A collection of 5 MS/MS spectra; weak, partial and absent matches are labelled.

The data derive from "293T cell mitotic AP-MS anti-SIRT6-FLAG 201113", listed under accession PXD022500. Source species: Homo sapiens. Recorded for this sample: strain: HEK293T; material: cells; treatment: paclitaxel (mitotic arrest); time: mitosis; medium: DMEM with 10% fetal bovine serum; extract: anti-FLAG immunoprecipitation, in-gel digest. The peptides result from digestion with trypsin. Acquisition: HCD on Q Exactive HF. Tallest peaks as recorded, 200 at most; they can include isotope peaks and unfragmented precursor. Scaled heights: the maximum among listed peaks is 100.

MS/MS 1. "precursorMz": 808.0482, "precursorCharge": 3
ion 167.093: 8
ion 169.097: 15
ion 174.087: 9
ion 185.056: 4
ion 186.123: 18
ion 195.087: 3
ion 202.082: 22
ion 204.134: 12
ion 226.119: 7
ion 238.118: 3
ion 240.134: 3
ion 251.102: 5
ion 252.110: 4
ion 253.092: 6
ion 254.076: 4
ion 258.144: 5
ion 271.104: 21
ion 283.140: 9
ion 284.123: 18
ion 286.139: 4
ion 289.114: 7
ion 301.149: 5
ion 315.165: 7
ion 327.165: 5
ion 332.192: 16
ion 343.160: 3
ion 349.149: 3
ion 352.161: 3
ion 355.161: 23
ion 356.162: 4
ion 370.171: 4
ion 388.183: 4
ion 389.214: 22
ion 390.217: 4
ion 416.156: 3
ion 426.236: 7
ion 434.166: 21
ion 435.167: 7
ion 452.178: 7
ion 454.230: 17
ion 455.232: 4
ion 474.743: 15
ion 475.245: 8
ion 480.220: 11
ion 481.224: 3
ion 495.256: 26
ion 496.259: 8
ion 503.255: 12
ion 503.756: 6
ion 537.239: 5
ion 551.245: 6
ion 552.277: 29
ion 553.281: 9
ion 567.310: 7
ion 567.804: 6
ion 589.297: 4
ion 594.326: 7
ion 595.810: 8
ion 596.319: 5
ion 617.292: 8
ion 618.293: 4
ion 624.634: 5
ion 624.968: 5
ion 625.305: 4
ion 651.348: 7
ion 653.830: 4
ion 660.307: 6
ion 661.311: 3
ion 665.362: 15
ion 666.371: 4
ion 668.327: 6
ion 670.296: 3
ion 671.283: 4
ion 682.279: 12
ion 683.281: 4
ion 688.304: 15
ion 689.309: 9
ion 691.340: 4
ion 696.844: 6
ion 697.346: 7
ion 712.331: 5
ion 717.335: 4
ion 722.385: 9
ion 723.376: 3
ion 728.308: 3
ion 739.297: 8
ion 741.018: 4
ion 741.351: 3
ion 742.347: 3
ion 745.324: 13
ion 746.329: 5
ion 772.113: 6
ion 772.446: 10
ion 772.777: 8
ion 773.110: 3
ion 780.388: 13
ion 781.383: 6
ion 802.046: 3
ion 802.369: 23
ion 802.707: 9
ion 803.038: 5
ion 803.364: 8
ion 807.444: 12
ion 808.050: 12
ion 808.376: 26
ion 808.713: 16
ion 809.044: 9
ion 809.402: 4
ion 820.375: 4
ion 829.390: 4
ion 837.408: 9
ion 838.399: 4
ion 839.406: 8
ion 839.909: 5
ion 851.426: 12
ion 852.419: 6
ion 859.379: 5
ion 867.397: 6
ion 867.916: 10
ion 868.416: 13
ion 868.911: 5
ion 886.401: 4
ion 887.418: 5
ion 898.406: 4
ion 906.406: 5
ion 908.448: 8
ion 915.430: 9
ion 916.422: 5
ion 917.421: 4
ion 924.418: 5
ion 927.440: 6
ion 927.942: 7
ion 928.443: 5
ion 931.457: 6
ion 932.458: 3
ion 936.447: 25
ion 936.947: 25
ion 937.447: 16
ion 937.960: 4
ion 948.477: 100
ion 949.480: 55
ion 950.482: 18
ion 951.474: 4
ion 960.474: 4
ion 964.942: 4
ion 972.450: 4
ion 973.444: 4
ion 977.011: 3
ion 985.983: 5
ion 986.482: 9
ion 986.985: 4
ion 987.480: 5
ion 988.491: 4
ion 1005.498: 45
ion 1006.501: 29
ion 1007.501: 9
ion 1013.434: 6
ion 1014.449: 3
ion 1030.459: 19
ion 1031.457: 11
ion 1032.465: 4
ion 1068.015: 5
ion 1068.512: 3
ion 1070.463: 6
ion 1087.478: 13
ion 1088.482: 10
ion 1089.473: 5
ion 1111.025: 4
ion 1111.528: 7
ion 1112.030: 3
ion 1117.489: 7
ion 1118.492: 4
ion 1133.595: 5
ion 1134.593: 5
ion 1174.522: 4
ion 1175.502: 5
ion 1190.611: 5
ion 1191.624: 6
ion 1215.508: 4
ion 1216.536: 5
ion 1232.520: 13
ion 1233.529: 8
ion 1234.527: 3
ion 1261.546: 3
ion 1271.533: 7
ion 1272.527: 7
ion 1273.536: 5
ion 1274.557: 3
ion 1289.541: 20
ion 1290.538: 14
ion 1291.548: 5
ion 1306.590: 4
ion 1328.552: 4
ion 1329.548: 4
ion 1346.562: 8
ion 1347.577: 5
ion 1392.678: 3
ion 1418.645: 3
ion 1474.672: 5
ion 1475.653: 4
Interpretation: unknown

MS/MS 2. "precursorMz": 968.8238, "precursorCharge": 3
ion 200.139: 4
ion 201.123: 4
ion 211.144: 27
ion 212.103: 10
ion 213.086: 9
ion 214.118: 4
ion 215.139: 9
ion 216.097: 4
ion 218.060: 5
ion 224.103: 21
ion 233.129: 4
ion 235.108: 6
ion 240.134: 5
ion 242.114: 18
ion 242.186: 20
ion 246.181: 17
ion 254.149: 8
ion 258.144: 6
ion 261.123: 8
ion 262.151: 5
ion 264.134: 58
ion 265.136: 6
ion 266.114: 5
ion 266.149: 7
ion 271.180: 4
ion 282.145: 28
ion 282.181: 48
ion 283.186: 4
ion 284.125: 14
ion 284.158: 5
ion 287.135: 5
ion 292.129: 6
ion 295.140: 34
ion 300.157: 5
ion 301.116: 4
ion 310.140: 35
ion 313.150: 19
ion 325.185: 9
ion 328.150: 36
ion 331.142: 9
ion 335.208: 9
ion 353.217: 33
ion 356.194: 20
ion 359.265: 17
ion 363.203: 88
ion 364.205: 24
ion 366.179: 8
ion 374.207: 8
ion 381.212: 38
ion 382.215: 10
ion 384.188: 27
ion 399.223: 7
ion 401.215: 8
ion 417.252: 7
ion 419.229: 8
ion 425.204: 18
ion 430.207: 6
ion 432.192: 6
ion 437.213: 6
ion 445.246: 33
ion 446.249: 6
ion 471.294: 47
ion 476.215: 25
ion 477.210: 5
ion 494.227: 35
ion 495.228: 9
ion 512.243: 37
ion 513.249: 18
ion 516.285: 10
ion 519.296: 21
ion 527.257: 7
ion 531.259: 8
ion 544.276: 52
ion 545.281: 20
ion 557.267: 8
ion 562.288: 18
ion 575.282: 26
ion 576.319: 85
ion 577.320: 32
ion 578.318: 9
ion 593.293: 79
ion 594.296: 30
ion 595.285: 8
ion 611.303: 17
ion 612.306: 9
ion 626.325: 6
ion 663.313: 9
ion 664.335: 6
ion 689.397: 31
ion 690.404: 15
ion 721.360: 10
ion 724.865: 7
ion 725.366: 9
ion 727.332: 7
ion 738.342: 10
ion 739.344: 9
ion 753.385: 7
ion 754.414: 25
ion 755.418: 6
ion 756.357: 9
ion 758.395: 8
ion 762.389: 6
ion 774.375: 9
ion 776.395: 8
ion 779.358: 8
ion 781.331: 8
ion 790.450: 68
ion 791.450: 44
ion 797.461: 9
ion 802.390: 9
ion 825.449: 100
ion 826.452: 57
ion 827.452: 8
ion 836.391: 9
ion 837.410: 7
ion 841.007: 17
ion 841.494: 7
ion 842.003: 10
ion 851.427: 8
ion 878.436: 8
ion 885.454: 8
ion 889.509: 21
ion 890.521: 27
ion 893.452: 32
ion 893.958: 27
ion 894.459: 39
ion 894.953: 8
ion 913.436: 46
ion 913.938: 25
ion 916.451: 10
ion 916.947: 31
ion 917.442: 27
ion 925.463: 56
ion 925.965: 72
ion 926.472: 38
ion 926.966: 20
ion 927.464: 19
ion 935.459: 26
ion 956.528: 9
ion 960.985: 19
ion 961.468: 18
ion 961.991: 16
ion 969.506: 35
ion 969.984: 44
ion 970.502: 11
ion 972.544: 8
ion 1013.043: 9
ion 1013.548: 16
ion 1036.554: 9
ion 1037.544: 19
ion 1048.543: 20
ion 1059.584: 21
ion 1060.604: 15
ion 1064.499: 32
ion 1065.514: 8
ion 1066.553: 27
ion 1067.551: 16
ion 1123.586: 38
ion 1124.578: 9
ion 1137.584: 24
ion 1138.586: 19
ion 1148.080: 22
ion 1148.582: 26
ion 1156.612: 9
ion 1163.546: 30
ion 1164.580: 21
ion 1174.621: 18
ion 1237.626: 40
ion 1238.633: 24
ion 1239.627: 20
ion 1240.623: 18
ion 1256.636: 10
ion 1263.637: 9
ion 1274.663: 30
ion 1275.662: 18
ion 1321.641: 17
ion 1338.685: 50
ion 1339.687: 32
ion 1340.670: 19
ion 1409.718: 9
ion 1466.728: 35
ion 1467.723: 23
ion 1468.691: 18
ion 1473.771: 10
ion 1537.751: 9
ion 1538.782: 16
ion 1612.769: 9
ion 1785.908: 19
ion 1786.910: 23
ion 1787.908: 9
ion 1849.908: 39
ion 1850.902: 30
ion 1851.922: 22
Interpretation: (+27.99)-TTPPSVYPLAPGSAAQTNSM(+15.99)VTLGC(+57.02)LVK (confidence 90%)
Fragment ions: 246.181 y2, 359.265 y3, 519.296 y4, 576.319 y5, 689.397 y6, 790.450 y7, 889.509 y8, 1036.554 y9, 1123.586 y10, 562.288 y10++, 1237.626 y11, 1338.685 y12, 1466.728 y13, 1537.751 y14, 1849.908 y18, 925.463 y18++, 960.985 y19++, 328.150 b3, 425.204 b4, 512.243 b5, 611.303 b6, 774.375 b7, 1059.584 y10-CH4SO, 1321.641 y12-NH3, 724.865 y13-H2O++, 725.366 y13-NH3++, 1473.771 y14-CH4SO, 1785.908 y18-CH4SO, 916.451 y18-H2O++, 916.947 y18-NH3++, 213.086 b2-H2O, 310.140 b3-H2O, 494.227 b5-H2O, 593.293 b6-H2O, 756.357 b7-H2O, 1037.544 b10-H2O, 300.157 a3, 216.097 GSA internal, 224.103 PGS-H2O internal, 242.114 PGS internal, 264.134 PPS-H2O internal, 266.149 PSV-H2O internal, 282.145 PPS internal, 282.181 PLA internal, 284.158 PSV internal, 287.135 GSAA internal, 313.150 APGS internal, 331.142 LGC(+57.02) internal, 374.207 YPL internal, 381.212 PPSV internal, 384.188 PGSAA internal, 432.192 TLGC(+57.02) internal, 445.246 YPLA internal, 544.276 PPSVY internal, 265.136 PPS-H2O internal isotope, 283.186 PLA internal isotope, 382.215 PPSV internal isotope, 446.249 YPLA internal isotope, 495.228 b5-H2O isotope, 513.249 b5 isotope, 545.281 PPSVY internal isotope, 577.320 y5 isotope, 578.318 y5 2nd isotope, 594.296 b6-H2O isotope, 612.306 b6 isotope, 690.404 y6 isotope, 791.450 y7 isotope, 917.442 y18-NH3++ isotope, 925.965 y18++ isotope, 926.472 y18++ 2nd isotope, 926.966 y18++ 3rd isotope, 1238.633 y11 isotope, 1239.627 y11 2nd isotope, 1240.623 y11 3rd isotope, 1339.687 y12 isotope, 1467.723 y13 isotope, 1786.910 y18-CH4SO isotope, 1787.908 y18-CH4SO 2nd isotope, 1850.902 y18 isotope

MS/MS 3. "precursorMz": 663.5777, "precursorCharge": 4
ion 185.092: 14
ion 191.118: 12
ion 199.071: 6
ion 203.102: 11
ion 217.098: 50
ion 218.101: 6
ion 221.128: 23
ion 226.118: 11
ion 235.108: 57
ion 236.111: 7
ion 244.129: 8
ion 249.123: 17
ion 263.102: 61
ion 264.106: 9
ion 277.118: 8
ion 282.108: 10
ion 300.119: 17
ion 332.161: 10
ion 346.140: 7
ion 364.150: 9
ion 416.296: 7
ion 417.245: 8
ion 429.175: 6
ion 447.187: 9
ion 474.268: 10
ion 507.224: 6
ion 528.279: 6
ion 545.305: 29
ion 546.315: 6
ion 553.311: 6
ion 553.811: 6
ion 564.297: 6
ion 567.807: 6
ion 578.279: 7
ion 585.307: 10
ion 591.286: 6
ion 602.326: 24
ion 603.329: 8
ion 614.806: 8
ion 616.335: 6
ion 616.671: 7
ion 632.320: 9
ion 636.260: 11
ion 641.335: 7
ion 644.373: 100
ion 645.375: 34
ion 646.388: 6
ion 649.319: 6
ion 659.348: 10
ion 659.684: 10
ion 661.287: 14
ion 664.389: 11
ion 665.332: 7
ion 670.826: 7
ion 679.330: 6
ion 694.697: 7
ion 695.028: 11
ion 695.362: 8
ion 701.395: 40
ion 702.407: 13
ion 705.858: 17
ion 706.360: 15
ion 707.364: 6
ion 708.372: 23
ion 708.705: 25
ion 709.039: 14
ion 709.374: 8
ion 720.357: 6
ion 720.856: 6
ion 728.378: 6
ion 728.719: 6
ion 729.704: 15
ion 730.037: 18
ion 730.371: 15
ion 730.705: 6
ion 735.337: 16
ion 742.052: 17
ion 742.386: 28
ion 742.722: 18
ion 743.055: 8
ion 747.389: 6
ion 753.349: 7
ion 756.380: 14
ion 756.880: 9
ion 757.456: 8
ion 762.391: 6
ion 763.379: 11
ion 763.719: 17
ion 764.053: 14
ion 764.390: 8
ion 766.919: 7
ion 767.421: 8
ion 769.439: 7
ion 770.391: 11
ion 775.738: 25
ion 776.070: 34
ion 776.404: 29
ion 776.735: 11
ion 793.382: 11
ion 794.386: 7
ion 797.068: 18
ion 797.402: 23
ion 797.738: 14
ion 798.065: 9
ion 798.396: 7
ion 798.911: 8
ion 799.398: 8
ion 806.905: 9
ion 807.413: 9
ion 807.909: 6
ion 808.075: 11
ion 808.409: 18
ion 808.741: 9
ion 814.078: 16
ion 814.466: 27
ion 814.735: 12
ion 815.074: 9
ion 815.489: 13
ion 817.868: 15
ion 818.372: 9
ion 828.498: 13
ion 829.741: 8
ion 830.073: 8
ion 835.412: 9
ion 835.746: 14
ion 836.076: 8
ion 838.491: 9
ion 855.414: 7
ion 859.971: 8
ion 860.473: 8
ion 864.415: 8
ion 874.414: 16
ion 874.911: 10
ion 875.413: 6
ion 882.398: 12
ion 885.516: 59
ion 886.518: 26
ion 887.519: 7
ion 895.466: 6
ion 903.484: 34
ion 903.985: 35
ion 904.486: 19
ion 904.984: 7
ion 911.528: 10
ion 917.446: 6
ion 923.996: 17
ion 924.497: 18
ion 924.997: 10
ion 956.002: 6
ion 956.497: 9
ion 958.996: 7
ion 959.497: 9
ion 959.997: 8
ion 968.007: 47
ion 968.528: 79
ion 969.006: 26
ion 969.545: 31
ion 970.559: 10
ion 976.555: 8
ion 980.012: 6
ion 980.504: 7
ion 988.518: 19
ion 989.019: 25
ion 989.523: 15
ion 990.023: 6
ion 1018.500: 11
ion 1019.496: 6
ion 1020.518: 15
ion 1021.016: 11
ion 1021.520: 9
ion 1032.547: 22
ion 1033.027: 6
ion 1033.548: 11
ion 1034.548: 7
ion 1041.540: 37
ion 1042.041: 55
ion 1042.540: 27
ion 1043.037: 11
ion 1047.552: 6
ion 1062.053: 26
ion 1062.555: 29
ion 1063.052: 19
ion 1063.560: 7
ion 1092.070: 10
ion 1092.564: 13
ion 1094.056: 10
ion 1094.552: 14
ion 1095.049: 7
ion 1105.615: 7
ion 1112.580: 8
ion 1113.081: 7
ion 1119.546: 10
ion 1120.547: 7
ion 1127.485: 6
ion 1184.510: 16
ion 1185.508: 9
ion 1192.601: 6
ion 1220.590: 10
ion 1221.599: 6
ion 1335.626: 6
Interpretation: FDTTFESARPTQTHM(+15.99)ALVQLE(+57.02)R (confidence 55%) or FDTTFESARPTQTH(+57.02)M(+15.99)ALVQLER (confidence 10%)
Fragment ions (best match): 474.268 y3, 602.326 y4, 701.395 y5, 885.516 y7, 1032.547 y8, 585.307 y9++, 798.911 y13++, 956.002 y16++, 1020.518 y17++, 1094.056 y18++, 729.704 y18+++, 763.379 y19+++, 797.068 y20+++, 835.412 y21+++, 263.102 b2, 364.150 b3, 1105.615 y9-CH4SO, 553.311 y9-CH4SO++, 923.996 y16-CH4SO++, 988.518 y17-CH4SO++, 1062.053 y18-CH4SO++, 346.140 b3-H2O, 447.187 b4-H2O, 235.108 a2, 332.161 M(+15.99)AL internal, 236.111 a2 isotope, 264.106 b2 isotope, 553.811 y9-CH4SO++ isotope, 603.329 y4 isotope, 730.037 y18+++ isotope, 730.371 y18+++ 2nd isotope, 730.705 y18+++ 3rd isotope, 763.719 y19+++ isotope, 764.053 y19+++ 2nd isotope, 764.390 y19+++ 3rd isotope, 797.402 y20+++ isotope, 797.738 y20+++ 2nd isotope, 835.746 y21+++ isotope, 836.076 y21+++ 2nd isotope, 886.518 y7 isotope, 887.519 y7 2nd isotope, 924.497 y16-CH4SO++ isotope, 924.997 y16-CH4SO++ 2nd isotope, 956.497 y16++ isotope, 989.019 y17-CH4SO++ isotope, 989.523 y17-CH4SO++ 2nd isotope, 990.023 y17-CH4SO++ 3rd isotope, 1021.016 y17++ isotope, 1021.520 y17++ 2nd isotope, 1033.548 y8 isotope, 1034.548 y8 2nd isotope, 1062.555 y18-CH4SO++ isotope, 1063.052 y18-CH4SO++ 2nd isotope, 1063.560 y18-CH4SO++ 3rd isotope, 1094.552 y18++ isotope, 1095.049 y18++ 2nd isotope

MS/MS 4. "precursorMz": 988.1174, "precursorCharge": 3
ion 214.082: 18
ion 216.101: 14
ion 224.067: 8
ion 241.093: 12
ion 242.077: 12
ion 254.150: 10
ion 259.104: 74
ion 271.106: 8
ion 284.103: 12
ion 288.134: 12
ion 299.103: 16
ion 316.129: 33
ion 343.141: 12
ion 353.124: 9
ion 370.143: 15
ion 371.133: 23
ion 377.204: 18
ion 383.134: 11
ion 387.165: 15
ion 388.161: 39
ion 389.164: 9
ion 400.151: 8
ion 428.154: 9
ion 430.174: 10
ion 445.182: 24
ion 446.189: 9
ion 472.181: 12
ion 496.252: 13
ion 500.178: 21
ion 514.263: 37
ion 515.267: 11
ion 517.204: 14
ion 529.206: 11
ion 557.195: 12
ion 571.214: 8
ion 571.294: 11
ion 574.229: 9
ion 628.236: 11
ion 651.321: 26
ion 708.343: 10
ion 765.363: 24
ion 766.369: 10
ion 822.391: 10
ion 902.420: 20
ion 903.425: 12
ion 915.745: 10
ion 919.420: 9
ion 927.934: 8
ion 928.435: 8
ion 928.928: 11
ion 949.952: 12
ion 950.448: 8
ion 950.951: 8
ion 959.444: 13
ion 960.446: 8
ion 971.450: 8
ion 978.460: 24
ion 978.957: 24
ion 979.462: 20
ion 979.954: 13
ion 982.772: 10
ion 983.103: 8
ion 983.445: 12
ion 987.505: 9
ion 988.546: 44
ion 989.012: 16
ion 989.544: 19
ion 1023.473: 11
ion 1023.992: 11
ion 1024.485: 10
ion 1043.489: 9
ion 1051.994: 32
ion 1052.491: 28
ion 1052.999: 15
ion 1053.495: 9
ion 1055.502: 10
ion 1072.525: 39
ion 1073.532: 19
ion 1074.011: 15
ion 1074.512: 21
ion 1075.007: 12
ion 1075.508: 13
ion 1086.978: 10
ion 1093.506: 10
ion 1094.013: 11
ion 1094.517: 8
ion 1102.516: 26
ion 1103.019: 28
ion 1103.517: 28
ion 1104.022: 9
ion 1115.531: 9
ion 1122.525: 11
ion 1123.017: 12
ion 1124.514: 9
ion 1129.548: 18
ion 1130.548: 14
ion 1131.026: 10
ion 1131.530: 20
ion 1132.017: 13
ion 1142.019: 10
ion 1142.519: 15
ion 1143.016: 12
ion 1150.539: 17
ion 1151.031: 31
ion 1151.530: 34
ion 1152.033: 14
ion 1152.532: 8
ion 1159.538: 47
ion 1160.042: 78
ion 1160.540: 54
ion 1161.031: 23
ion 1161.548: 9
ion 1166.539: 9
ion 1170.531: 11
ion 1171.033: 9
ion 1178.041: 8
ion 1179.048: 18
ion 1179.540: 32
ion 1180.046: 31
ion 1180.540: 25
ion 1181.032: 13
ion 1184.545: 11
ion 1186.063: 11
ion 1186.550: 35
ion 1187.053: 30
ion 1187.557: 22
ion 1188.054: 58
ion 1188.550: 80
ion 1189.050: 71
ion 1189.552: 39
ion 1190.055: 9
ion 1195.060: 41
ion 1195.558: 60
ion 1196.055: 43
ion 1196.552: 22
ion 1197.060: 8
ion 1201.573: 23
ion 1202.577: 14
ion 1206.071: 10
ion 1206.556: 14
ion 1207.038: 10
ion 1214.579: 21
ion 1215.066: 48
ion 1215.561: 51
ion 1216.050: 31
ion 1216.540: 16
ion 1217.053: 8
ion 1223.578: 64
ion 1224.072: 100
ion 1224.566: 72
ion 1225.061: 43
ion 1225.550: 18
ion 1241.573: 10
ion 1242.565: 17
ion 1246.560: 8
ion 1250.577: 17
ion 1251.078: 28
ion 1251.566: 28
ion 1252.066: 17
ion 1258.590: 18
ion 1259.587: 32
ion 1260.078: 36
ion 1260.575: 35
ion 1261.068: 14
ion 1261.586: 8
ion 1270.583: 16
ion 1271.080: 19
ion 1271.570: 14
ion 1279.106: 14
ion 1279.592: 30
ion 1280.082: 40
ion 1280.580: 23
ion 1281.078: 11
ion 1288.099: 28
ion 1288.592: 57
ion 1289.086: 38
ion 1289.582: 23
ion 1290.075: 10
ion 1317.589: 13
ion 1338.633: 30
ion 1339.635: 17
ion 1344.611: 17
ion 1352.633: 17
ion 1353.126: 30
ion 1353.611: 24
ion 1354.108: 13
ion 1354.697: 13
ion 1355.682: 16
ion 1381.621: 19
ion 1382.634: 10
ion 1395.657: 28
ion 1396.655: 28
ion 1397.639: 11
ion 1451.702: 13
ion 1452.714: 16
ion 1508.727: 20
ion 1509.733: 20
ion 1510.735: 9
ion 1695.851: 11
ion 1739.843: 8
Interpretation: (+57.02)-SNWEAGNTFTC(+57.02)SVLHEGLHNHHTEK (confidence 20%) or SNWEAGNTFTC(+57.02)SVLH(+57.02)EGLHNHHTEK (confidence 20%) or SNWEAGNTFTC(+57.02)SVLHEGLH(+57.02)NHHTEK (confidence 5%)
Fragment ions (best match): 377.204 y3, 514.263 y4, 651.321 y5, 765.363 y6, 902.420 y7, 1072.525 y9, 1201.573 y10, 1338.633 y11, 1451.702 y12, 949.952 y16++, 1023.473 y17++, 1074.011 y18++, 1131.026 y19++, 1159.538 y20++, 1195.060 y21++, 1259.587 y22++, 1352.633 y23++, 259.104 b2, 445.182 b3, 574.229 b4, 496.252 y4-H2O, 1055.502 y9-NH3, 1184.545 y10-NH3, 1122.525 y19-NH3++, 1150.539 y20-H2O++, 1151.031 y20-NH3++, 1186.063 y21-H2O++, 1186.550 y21-NH3++, 1250.577 y22-H2O++, 241.093 b2-H2O, 242.077 b2-NH3, 428.154 b3-NH3, 557.195 b4-NH3, 628.236 b5-NH3, 387.165 WEA internal, 430.174 NWE internal, 446.189 b3 isotope, 515.267 y4 isotope, 766.369 y6 isotope, 903.425 y7 isotope, 950.448 y16++ isotope, 950.951 y16++ 2nd isotope, 1073.532 y9 isotope, 1074.512 y18++ isotope, 1075.007 y18++ 2nd isotope, 1075.508 y18++ 3rd isotope, 1123.017 y19-NH3++ isotope, 1131.530 y19++ isotope, 1151.530 y20-NH3++ isotope, 1152.033 y20-NH3++ 2nd isotope, 1152.532 y20-NH3++ 3rd isotope, 1160.042 y20++ isotope, 1160.540 y20++ 2nd isotope, 1187.053 y21-NH3++ isotope, 1187.557 y21-NH3++ 2nd isotope, 1188.054 y21-NH3++ 3rd isotope, 1195.558 y21++ isotope, 1196.055 y21++ 2nd isotope, 1196.552 y21++ 3rd isotope, 1202.577 y10 isotope, 1251.078 y22-H2O++ isotope, 1260.078 y22++ isotope, 1260.575 y22++ 2nd isotope, 1261.068 y22++ 3rd isotope, 1339.635 y11 isotope, 1353.126 y23++ isotope, 1452.714 y12 isotope

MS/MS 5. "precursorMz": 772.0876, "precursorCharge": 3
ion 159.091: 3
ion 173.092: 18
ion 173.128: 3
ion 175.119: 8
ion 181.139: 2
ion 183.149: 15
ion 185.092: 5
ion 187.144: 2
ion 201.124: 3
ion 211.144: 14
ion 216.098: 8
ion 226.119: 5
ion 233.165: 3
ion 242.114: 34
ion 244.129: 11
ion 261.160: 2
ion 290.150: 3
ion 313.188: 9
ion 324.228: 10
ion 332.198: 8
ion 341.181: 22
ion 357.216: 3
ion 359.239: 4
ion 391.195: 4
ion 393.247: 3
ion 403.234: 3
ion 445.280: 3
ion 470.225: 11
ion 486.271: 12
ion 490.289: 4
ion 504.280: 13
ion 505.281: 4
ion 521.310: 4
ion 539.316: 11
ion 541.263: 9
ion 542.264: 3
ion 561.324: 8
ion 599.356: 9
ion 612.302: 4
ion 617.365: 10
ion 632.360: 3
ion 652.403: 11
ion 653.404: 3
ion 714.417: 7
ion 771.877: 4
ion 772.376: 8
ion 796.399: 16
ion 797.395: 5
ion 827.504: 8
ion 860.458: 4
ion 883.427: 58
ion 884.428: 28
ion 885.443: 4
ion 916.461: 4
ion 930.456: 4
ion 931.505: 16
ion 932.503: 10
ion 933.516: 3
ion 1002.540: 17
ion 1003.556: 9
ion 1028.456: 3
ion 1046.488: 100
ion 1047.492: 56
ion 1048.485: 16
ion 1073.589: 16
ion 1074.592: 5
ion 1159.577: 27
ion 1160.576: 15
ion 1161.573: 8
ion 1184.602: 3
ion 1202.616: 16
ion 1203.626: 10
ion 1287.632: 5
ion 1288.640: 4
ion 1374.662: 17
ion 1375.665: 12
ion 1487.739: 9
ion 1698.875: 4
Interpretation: TAAFLLPILSQIYSD(-18.01)GPGEALR (confidence 60%) or TAAFLLPILSQIYSDGPGE(-18.01)ALR (confidence 20%)
Fragment ions (best match): 175.119 y1, 359.239 y3, 796.399 y8, 883.427 y9, 1046.488 y10, 1159.577 y11, 1287.632 y12, 1374.662 y13, 1487.739 y14, 173.092 b2, 244.129 b3, 391.195 b4, 504.280 b5, 617.365 b6, 714.417 b7, 827.504 b8, 226.119 b3-H2O, 486.271 b5-H2O, 599.356 b6-H2O, 173.128 LS-CO internal, 183.149 LP-CO internal, 201.124 LS internal, 211.144 LP internal, 216.098 SQ internal, 233.165 FL-CO internal, 261.160 FL internal, 290.150 AAF internal, 324.228 LLP internal, 332.198 AFL internal, 403.234 AAFL internal, 445.280 AFLL internal, 539.316 PILSQ internal, 652.403 PILSQI internal, 505.281 b5 isotope, 653.404 PILSQI internal isotope, 797.395 y8 isotope, 884.428 y9 isotope, 1047.492 y10 isotope, 1160.576 y11 isotope, 1161.573 y11 2nd isotope, 1288.640 y12 isotope, 1375.665 y13 isotope